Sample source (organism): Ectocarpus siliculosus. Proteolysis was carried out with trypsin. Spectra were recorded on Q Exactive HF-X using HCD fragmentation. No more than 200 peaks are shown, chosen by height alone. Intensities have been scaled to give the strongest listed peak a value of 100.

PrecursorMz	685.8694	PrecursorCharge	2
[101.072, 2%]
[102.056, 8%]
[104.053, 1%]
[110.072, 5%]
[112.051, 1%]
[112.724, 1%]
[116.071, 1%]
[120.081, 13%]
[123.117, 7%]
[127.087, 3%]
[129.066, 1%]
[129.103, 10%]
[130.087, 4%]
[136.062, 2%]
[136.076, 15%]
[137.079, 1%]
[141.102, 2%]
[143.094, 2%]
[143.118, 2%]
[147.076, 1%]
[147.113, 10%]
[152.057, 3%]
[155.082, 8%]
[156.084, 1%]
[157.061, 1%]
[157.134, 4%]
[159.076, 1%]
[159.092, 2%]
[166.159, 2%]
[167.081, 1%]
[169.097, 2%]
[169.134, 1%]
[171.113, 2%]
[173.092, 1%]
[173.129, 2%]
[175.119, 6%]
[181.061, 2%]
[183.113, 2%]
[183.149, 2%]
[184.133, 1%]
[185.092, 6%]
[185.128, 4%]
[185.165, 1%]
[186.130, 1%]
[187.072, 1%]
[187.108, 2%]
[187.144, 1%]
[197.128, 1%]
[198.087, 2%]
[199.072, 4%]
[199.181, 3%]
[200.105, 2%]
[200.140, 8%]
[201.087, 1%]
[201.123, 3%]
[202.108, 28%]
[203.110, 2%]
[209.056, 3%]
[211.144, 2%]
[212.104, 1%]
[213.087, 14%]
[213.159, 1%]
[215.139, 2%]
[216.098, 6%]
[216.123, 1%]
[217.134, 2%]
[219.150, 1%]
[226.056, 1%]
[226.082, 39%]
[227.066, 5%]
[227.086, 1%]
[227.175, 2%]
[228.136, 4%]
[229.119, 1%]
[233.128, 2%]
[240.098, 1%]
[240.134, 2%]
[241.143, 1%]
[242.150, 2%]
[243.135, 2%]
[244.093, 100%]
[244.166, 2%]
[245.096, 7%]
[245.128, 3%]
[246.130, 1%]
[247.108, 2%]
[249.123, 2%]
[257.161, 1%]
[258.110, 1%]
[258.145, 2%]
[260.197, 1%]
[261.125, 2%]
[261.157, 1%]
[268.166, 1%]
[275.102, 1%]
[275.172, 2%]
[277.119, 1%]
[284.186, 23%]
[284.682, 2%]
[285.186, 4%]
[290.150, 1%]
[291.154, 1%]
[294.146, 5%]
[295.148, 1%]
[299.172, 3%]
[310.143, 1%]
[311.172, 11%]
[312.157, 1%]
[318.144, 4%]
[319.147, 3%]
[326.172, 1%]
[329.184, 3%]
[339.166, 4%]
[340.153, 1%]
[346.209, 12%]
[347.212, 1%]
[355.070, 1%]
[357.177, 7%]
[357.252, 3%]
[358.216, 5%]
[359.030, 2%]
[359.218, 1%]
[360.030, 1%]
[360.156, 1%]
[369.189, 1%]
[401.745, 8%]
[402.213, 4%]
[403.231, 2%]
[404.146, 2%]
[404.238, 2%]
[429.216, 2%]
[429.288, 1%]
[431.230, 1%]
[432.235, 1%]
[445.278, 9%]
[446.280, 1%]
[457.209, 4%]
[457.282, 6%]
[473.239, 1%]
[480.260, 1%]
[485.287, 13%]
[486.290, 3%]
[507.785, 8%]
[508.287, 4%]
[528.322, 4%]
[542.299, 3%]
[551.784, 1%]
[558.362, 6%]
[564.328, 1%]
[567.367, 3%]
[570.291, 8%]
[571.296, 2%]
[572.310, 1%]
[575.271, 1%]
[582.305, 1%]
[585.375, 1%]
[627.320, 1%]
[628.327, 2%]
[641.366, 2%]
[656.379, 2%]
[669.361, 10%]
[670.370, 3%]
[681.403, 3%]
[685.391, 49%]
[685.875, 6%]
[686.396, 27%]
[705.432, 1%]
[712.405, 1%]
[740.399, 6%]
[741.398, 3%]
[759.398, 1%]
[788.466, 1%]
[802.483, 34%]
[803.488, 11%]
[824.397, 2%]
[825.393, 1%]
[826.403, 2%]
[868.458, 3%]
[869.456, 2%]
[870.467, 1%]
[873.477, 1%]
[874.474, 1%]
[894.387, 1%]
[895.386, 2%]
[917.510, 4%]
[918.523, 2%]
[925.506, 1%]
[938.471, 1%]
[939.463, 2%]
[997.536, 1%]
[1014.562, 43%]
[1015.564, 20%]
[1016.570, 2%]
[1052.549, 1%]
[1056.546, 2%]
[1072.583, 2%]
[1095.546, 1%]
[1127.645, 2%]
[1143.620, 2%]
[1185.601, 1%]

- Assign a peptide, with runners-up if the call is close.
  ENIPDPFLVAQK (prob. 99%)

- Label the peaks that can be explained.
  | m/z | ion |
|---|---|
| 101.072 | Imm-Q |
| 102.056 | a(1) |
| 120.081 | Imm-F |
| 129.103 | y(1)-H2O |
| 130.087 | y(1)-NH3 |
| 143.118 | VA-CO internal |
| 147.113 | y(1) |
| 171.113 | VA internal |
| 183.149 | IP-CO internal |
| 185.092 | PD-CO internal |
| 185.165 | LV-CO internal |
| 200.105 | AQ internal |
| 200.140 | NI-CO internal |
| 211.144 | IP internal |
| 213.087 | PD internal |
| 213.159 | LV internal |
| 216.098 | a(2) |
| 217.134 | PF-CO internal |
| 226.082 | b(2)-H2O |
| 227.066 | b(2)-NH3 |
| 227.086 | b(2)-H2O iso1 |
| 228.136 | NI internal |
| 244.093 | b(2) |
| 245.096 | b(2) iso1 |
| 245.128 | PF internal |
| 246.130 | PF internal iso1 |
| 257.161 | y(2)-H2O |
| 258.145 | y(2)-NH3 |
| 275.172 | y(2) |
| 299.172 | VAQ internal |
| 326.172 | IPD internal |
| 329.184 | a(3) |
| 339.166 | b(3)-H2O |
| 340.153 | b(3)-NH3 |
| 346.209 | y(3) |
| 347.212 | y(3) iso1 |
| 357.177 | b(3) |
| 358.216 | PFL internal |
| 359.218 | PFL internal iso1 |
| 360.156 | DPF internal |
| 401.745 | y(7) 2+ |
| 445.278 | y(4) |
| 446.280 | y(4) iso1 |
| 457.209 | PDPF internal |
| 457.282 | PFLV internal |
| 473.239 | DPFL internal |
| 507.785 | y(9) 2+ |
| 508.287 | y(9) 2+ iso1 |
| 528.322 | PFLVA internal |
| 558.362 | y(5) |
| 564.328 | y(10) 2+ |
| 570.291 | PDPFL internal |
| 571.296 | PDPFL internal iso1 |
| 656.379 | PFLVAQ internal |
| 669.361 | PDPFLV internal |
| 670.370 | PDPFLV internal iso1 |
| 705.432 | y(6) |
| 802.483 | y(7) |
| 803.488 | y(7) iso1 |
| 917.510 | y(8) |
| 997.536 | y(9)-NH3 |
| 1014.562 | y(9) |
| 1015.564 | y(9) iso1 |
| 1016.570 | y(9) iso2 |
| 1127.645 | y(10) |

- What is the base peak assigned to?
  m/z 244.093 is due to b(2), that is, the first 2 residues (EN), charge 1+.

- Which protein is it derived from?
  Alpha-dioxygenase (DOX, D8LJL3), residues 131 to 142.

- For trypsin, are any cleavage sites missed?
  The peptide contains none.

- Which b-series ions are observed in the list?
  b2 and b3.